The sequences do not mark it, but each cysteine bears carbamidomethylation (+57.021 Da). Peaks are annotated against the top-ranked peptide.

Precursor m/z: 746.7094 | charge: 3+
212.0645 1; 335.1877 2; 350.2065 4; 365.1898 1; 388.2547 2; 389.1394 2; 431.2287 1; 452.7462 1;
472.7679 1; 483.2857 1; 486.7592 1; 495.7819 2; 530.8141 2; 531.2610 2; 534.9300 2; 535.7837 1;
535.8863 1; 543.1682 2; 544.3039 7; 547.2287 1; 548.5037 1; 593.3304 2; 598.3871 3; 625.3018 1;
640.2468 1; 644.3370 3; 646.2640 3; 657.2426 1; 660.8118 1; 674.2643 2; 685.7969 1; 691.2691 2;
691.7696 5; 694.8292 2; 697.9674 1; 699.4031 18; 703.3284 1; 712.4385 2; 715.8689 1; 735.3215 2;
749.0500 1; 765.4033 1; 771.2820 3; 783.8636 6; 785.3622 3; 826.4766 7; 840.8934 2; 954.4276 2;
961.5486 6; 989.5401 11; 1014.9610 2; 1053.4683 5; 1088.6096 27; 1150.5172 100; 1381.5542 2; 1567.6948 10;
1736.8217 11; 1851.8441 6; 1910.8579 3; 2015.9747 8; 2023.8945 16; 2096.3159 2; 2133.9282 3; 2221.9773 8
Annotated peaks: y9 (1053.4683), y10 +P (1150.5172), y11 2+ +V (625.3018), b6 (598.3871), b7 +N (712.4385), b8 +N (826.4766), b9 +Y (989.5401), b10 +V (1088.6096), b11 2+ +P (593.3304), b9-NH3 2+ (486.7592), a9 (961.5486)
What it could be:
  KIAALTNNYVPPAEACNTYK - 90%
Modified residues: only the fixed ones; Mass error: -3.9 ppm; Explained intensity: 49%; Cleavages seen: 6 of 19; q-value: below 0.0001; Neutral mass: 2237.106 Da; Residues the ladder does not order: K1-T6, P12-K20
Likely co-fragmented peptide: DTDGDGIYDKDDACPDVAGLK, charge 3, m/z 747.33; its peaks: y4 (388.2547), b7 (674.2643), y7 (699.4031), y16 (1736.8217), y17 (1851.8441), y19 (2023.8945)

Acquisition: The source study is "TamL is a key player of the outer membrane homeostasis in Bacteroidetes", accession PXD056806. The analysed material came from Flavobacterium johnsoniae. Conditions of this sample: medium: CYE medium. Enzyme used for proteolysis: trypsin. MS used: timsTOF Pro.